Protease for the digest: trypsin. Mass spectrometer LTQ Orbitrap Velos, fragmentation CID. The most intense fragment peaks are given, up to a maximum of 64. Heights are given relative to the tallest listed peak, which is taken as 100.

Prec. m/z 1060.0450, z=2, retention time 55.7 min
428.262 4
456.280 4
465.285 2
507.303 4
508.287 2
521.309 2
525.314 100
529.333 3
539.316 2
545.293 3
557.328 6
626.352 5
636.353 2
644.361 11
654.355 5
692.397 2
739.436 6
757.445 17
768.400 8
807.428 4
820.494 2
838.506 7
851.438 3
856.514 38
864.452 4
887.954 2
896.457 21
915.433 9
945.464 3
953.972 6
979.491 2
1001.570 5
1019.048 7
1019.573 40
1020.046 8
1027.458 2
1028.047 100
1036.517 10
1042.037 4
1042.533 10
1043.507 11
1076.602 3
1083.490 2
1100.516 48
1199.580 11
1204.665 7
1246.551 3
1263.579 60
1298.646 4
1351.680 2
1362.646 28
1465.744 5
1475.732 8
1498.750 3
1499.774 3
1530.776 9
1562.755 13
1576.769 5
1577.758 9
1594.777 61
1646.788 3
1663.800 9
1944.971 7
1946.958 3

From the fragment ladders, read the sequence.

Precursor: m/z 1060.0450; charge: 2+; neutral mass: 2118.075 Da.

y-ion series, C-terminus onward, starting at 19.018 (water plus a proton):
y? 428.262: +409.244 = an unassigned stretch
y? 525.314: +97.052 = P
y? 654.355: +129.041 = E
y? 768.400: +114.045 = N
y? 915.433: +147.033 = M(+15.99)
y? 1100.516: +185.083 = a mass that would fit A + N, or G + Q
y? 1263.579: +163.063 = Y
y? 1362.646: +99.067 = V
y? 1475.732: +113.086 = L/I
y? 1562.755: +87.023 = S
y? 1663.800: +101.045 = T
Step from the last y ion to MH+: 455.28 = an unassigned stretch

We read the b series from the N-terminus, starting from a proton (1.007):
b? 456.280: +455.273 = an unassigned stretch
b? 557.328: +101.048 = T
b? 644.361: +87.033 = S
b? 757.445: +113.084 = L/I
b? 856.514: +99.069 = V
b? 1019.573: +163.059 = Y
b? 1076.602: +57.029 = G
b? 1204.665: +128.063 = Q
b? 1465.744: +261.079 = a mass that would fit M(+15.99) + N
b? 1594.777: +129.033 = E
b? 1944.971: +350.194 = an unassigned stretch
Subtracting water and the last b ion from MH+: 156.10 = R

Across the two ladders, b 1944.971 to the complement of y 428.262: 253.14 = a mass that would fit P + R

From these steps alone: [455.273 Da]TSLVYGQM(+15.99)NEP[253.14 Da]R. L is written for L/I.

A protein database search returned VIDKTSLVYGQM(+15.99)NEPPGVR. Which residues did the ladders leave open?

- VIDK: calculated 455.274, observed 455.273
- PGV: calculated 253.143, observed 253.14
Peptide mass: 2118.078 Da (calculated).

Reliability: 99%
Peaks accounted for: 428.262 [y4], 525.314 [y5 +P], 654.355 [y6 +E], 768.400 [y7 +N], 915.433 [y8 +M(+15.99)], 1100.516 [y10 +GQ], 1263.579 [y11 +Y], 1362.646 [y12 +V], 1475.732 [y13 +L], 1562.755 [y14 +S], 1663.800 [y15 +T], 896.457 [y16^2+ +K], 953.972 [y17^2+ +D], 456.280 [b4], 557.328 [b5 +T], 644.361 [b6 +S], 757.445 [b7 +L], 856.514 [b8 +V], 1019.573 [b9 +Y], 1076.602 [b10 +G], 1204.665 [b11 +Q], 1351.680 [b12 +M(+15.99)], 1465.744 [b13 +N], 1594.777 [b14 +E], 1944.971 [b18], 508.287 [y5-17], 636.353 [y6-18], 851.438 [y8-64], 979.491 [y9-64], 1036.517 [y10-64], 1083.490 [y10-17], 1199.580 [y11-64], 1246.551 [y11-17], 1298.646 [y12-64], 1646.788 [y15-17], 864.452 [y16-64^2+], 945.464 [y17-17^2+], 539.316 [b5-18], 626.352 [b6-18], 739.436 [b7-18], 838.506 [b8-18], 1001.570 [b9-18], 1530.776 [b14-64], 1576.769 [b14-18], 1577.758 [b14-17], 529.333 [a5], 1028.047 [prec-64^2+]